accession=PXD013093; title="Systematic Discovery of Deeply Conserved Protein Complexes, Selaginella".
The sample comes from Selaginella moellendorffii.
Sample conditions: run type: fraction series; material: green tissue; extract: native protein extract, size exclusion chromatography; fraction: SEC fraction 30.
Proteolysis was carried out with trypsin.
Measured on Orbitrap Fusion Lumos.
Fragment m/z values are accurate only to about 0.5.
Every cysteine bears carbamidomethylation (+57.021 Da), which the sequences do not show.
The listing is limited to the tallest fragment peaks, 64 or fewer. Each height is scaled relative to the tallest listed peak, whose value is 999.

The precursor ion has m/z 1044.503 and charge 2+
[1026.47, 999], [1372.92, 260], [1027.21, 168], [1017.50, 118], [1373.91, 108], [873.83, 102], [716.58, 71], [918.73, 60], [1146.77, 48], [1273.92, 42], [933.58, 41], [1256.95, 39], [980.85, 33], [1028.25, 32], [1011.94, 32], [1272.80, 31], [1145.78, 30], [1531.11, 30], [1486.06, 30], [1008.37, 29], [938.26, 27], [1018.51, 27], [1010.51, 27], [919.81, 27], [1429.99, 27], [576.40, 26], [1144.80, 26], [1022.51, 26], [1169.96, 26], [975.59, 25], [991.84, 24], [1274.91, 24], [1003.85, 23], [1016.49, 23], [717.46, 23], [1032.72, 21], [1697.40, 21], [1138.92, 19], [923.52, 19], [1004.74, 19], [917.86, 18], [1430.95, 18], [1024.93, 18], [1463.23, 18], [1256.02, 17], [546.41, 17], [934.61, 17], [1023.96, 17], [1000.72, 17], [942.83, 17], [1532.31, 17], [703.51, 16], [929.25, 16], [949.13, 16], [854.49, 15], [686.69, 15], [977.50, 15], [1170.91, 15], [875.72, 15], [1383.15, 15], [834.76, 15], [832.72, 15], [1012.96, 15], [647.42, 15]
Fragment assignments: 933.58 [y10], 1032.72 [y11 +V], 1146.77 [y12 +N], 1372.92 [y14 +PE], 1486.06 [y15 +L], 873.83 [y17(2+) +PY], 938.26 [y18(2+) +E], 716.58 [b6], 1256.95 [b11], 717.46 [b6+i], 934.61 [y10+i], 1373.91 [y14+i]
Candidates: {"VNEPYLPENVTGGATAANDR": "99%"}
Chemical formula: C88H138N26O33
Calculated mass: 2086.9920 Da
Bond coverage: 8 of 19
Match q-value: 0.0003
Neutral mass: 2086.991 Da
Order taken from the database: V1-N2, P4-Y5, P7-E8, G12-R20